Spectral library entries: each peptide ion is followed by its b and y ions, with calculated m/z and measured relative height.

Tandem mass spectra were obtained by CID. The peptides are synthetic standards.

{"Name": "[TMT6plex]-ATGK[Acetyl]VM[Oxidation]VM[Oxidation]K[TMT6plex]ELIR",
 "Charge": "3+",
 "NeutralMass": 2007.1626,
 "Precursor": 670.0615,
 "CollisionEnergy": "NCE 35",
 "ions": [[288.203, 7, "y2"], [301.207, 21, "b1"], [315.195, 9, "b4^2"], [364.729, 15, "b5^2"], [401.287, 50, "y3"], [402.255, 19, "b2"], [438.247, 20, "b6^2"], [444.297, 13, "y5^2"], [459.276, 2, "b3"], [487.781, 12, "b7^2"], [517.815, 6, "y6^2"], [530.330, 14, "y4"], [561.298, 2, "b8^2"], [567.349, 12, "y7^2"], [629.382, 65, "b4"], [640.867, 10, "y8^2"], [690.401, 4, "y9^2"], [728.450, 35, "b5"], [739.927, 42, "b9^2"], [775.454, 5, "y10^2"], [803.965, 8, "y11^2"], [804.449, 58, "b10^2"], [854.489, 38, "y12^2"], [860.991, 56, "b11^2"], [875.486, 12, "b6"], [887.588, 13, "y5"], [917.533, 100, "b12^2"], [974.554, 4, "b7"], [1034.623, 5, "y6"], [1121.590, 1, "b8"], [1133.691, 3, "y7"], [1280.727, 1, "y8"]]}

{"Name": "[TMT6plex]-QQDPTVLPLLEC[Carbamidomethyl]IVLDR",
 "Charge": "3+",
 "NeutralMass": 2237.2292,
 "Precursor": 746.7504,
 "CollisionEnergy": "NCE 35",
 "ions": [[290.146, 32, "y2"], [358.229, 3, "b1"], [403.230, 50, "y3"], [486.287, 5, "b2"], [502.298, 32, "y4"], [509.273, 4, "y8^2"], [601.314, 14, "b3"], [614.342, 100, "y10^2"], [615.382, 31, "y5"], [670.884, 30, "y11^2"], [720.418, 16, "y12^2"], [770.942, 5, "y13^2"], [775.413, 23, "y6"], [799.415, 5, "b5"], [819.468, 5, "y14^2"], [876.982, 4, "y15^2"], [898.483, 70, "b6"], [904.456, 32, "y7"], [941.011, 3, "y16^2"], [1011.567, 68, "b7"], [1017.540, 12, "y8"], [1108.620, 1, "b8"], [1130.624, 1, "y9"], [1221.704, 3, "b9"], [1227.677, 41, "y10"], [1334.788, 4, "b10"], [1340.761, 4, "y11"], [1463.831, 1, "b11"]]}

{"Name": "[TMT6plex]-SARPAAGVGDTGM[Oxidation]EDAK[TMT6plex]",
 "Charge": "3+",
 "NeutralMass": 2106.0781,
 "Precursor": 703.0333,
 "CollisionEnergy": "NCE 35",
 "ions": [[376.276, 11, "y1"], [447.313, 32, "y2"], [556.307, 100, "b10^2"], [562.340, 11, "y3"], [606.830, 11, "b11^2"], [662.816, 5, "y11^2"], [691.382, 16, "y4"], [773.380, 26, "b14^2"], [830.894, 21, "b15^2"], [866.412, 5, "b16^2"], [895.439, 5, "y6"], [939.557, 5, "b8"], [996.487, 21, "y7"]]}

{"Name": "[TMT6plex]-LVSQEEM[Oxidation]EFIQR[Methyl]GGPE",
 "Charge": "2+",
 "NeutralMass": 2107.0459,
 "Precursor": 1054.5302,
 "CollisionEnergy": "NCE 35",
 "ions": [[343.254, 43, "b1"], [359.156, 6, "y4"], [442.323, 54, "b2"], [523.767, 1, "y9^2"], [529.355, 59, "b3"], [657.331, 31, "y6"], [661.806, 2, "y11^2"], [770.416, 35, "y7"], [786.456, 30, "b5"], [790.357, 2, "y13^2"], [833.872, 1, "y14^2"], [875.456, 56, "b12^2"], [903.966, 18, "b13^2"], [915.498, 68, "b6"], [917.484, 80, "y8"], [932.477, 100, "b14^2"], [981.004, 44, "b15^2"], [1046.526, 48, "y9"], [1062.534, 12, "b7"], [1191.576, 53, "b8"], [1193.562, 23, "y10"], [1322.604, 34, "y11"], [1338.645, 28, "b9"], [1451.647, 55, "y12"], [1579.706, 34, "y13"], [1666.738, 50, "y14"], [1749.904, 6, "b12"], [1765.806, 34, "y15"], [1863.947, 2, "b14"]]}

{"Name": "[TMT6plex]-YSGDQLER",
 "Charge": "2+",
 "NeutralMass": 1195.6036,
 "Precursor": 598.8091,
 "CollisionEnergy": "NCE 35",
 "ions": [[175.119, 7, "y1"], [304.162, 1, "y2"], [393.234, 10, "b1"], [417.246, 2, "y3"], [480.266, 6, "b2"], [537.287, 4, "b3"], [545.304, 77, "y4"], [652.314, 100, "b4"], [717.353, 5, "y6"], [780.373, 21, "b5"], [804.385, 16, "y7"], [893.457, 13, "b6"], [1022.499, 35, "b7"]]}

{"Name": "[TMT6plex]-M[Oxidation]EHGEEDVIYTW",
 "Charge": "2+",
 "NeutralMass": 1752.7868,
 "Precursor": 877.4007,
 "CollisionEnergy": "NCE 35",
 "ions": [[306.145, 5, "y2"], [469.208, 6, "y3"], [479.711, 2, "b6^2"], [537.224, 35, "b7^2"], [582.292, 2, "y4"], [586.758, 78, "b8^2"], [643.307, 100, "b3"], [681.361, 3, "y5"], [689.302, 3, "y11^2"], [700.329, 3, "b4"], [724.832, 47, "b10^2"], [775.356, 49, "b11^2"], [796.388, 3, "y6"], [829.371, 23, "b5"], [958.414, 3, "b6"], [1073.441, 6, "b7"], [1111.494, 1, "y9"], [1172.509, 19, "b8"], [1248.553, 1, "y10"], [1285.593, 31, "b9"], [1448.656, 6, "b10"]]}